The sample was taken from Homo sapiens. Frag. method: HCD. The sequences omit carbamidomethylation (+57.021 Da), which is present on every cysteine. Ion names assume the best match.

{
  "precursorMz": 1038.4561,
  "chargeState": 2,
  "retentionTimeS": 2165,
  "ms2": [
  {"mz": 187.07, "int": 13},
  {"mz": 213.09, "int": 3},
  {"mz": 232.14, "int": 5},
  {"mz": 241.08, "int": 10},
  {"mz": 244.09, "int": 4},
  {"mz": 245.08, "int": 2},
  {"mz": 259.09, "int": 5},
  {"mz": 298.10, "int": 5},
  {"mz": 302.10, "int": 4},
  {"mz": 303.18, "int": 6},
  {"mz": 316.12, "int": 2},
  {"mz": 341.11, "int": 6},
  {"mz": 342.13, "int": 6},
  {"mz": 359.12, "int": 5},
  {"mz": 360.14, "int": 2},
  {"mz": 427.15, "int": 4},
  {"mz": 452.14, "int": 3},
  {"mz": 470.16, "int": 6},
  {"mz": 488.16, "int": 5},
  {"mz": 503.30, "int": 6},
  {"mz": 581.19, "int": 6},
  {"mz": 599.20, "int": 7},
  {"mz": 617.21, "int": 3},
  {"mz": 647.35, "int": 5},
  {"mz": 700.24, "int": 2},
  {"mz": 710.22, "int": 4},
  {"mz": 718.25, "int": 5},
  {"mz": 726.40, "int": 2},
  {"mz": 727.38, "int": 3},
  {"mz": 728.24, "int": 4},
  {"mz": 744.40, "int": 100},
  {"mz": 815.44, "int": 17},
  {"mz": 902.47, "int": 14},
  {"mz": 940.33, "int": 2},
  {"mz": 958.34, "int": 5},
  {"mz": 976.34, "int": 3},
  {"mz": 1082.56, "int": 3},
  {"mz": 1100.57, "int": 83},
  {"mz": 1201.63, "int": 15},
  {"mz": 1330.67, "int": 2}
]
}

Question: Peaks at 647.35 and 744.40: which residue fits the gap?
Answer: Gap of 97.05 observed, consistent with residue mass 97.05 for proline (P).

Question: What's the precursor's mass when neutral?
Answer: Evaluating 2 × (m/z − 1.00728) gives 2074.898 Da.

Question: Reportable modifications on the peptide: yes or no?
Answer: No.

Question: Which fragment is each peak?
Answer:
  232.14 y2 +GR
  303.18 y3 +A
  503.30 y5 +SL
  647.35 y7 +GS
  744.40 y8 +P
  815.44 y9 +A
  902.47 y10 +S
  1100.57 y12 +PT
  1201.63 y13 +T
  1330.67 y14 +E
  259.09 b2 +EE
  316.12 b3 +G
  617.21 b6 +EGD
  976.34 b9 +EET
  726.40 y8-H2O
  727.38 y8-NH3
  1082.56 y12-H2O
  241.08 b2-H2O
  298.10 b3-H2O
  427.15 b4-H2O
  599.20 b6-H2O
  728.24 b7-H2O
  958.34 b9-H2O
  187.07 internal EG
  244.09 internal GEG
  245.08 internal DE
  302.10 internal EGD
  342.13 internal EET-H2O
  359.12 internal GEGD
  360.14 internal EET

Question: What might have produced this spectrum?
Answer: EEGEGDEETPTSAPGSSLAGR
Certainty: 99%

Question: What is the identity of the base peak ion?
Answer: The peak at m/z 744.40 belongs to y8, i.e. the last 8 residues (PGSSLAGR), charge 1+.

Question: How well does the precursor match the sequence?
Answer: With a calculated m/z of 1038.4536, the error comes to +2.4 ppm.

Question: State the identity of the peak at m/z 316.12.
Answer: The ion at m/z 316.12 is b3, corresponding to the first 3 residues (EEG), charge 1+.

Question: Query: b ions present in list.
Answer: b2, b3, b6 and b9.